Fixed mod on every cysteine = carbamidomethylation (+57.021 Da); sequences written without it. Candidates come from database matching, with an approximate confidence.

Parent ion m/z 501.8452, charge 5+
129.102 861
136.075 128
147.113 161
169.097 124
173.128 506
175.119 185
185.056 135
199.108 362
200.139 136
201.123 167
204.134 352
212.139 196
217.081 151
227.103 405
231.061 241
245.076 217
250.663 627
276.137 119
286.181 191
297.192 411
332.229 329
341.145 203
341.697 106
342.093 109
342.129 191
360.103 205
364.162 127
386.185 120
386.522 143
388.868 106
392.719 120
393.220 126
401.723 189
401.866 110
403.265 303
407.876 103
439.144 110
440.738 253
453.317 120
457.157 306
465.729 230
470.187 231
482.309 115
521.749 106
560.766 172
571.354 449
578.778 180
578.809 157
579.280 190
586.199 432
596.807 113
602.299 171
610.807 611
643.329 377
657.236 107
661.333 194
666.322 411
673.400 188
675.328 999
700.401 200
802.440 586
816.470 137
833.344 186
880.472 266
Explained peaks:
y1-H2O: 129.102
y1: 147.113
y2: 204.134
b2-CH4SO: 212.139
y5²⁺: 250.663
b2: 276.137
y6²⁺: 286.181
int(PAK): 297.192
y3: 332.229
int(PEGG): 341.145
y7-H2O²⁺: 341.697
int(EDD-H2O): 342.093
int(PED): 342.129
int(EDD): 360.103
int(PEH): 364.162
y11³⁺: 386.185
y11³⁺ iso1: 386.522
y4: 403.265
b7²⁺: 440.738
b4-CH4SO: 453.317
int(PEDD): 457.157
y9²⁺: 465.729
int(PEGGE): 470.187
y6: 571.354
y11²⁺: 578.778
y11²⁺ iso1: 579.280
int(PEDDE): 586.199
b11-NH3²⁺: 602.299
b11²⁺: 610.807
int(PEDDEA): 657.236
b12-H2O²⁺: 666.322
b12²⁺: 675.328
y7: 700.401
b7-CH4SO: 816.470
b7: 880.472
Best hit: KM[Oxidation]KLPEHPEGGEPEDDEAPAKGK, probability 0.99
Mods: oxidation on M2
Molecular formula: C106H169N29O39S
Monoisotopic mass: 2504.1853 Da
Error: +1.7 ppm
Intensity explained: 63%
Bond coverage: 12 of 22
From protein: Cell growth-regulating nucleolar protein (LYAR, Q9NX58)
Location: 286-308
Species: Homo sapiens
Order not shown by the fragments: K1-M2, K3-H7, P8-G11, P13-E14

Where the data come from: Sample origin: Homo sapiens. Cleavage enzyme: trypsin. Fragmentation was done with HCD.